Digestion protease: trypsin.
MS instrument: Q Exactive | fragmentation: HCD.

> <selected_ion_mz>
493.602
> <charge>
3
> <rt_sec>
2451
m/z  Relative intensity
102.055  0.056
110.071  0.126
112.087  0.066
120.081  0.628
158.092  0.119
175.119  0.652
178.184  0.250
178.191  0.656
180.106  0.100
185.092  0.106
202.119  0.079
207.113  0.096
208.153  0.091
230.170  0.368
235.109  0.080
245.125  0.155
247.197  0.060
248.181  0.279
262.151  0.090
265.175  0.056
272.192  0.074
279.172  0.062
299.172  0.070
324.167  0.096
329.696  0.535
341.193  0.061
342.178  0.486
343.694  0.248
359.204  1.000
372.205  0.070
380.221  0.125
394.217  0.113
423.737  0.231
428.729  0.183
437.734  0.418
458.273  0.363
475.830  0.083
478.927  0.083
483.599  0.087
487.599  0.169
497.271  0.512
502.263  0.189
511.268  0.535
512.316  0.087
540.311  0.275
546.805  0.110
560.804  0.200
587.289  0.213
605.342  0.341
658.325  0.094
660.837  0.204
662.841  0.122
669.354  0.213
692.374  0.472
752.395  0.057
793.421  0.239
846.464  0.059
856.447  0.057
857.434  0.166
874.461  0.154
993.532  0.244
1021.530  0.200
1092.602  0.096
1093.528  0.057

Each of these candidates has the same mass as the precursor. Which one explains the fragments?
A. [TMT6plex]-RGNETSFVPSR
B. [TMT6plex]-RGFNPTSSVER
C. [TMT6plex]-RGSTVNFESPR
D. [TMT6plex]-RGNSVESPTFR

Answer: A
The b and y ion matches total 17 for A, 3 for B, 5 for C and 3 for D.

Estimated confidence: 99%
Marked peaks:
- 102.055: imm(E)
- 112.087: imm(R-NH3)
- 120.081: imm(F)
- 158.092: y1-NH3+
- 175.119: y1+
- 180.106: y3++
- 185.092: int. PS
- 207.113: int. SF-CO
- 230.170: whole tag
- 235.109: int. SF
- 245.125: y2-NH3+
- 262.151: y2+
- 279.172: b3++
- 341.193: y3-H2O+
- 342.178: y3-NH3+
- 343.694: b4++
- 359.204: y3+
- 394.217: b5++
- 428.729: b6-H2O++
- 437.734: b6++
- 458.273: y4+
- 487.599: p-H2O+++
- 502.263: b7-H2O++
- 511.268: b7++
- 540.311: b3-NH3+
- 560.804: b8++
- 605.342: y5+
- 669.354: b4-NH3+
- 692.374: y6+
- 793.421: y7+
- 846.464: a6+
- 856.447: b6-H2O+
- 857.434: b6-NH3+
- 874.461: b6+
- 993.532: a7+
- 1021.530: b7+
- 1093.528: y10+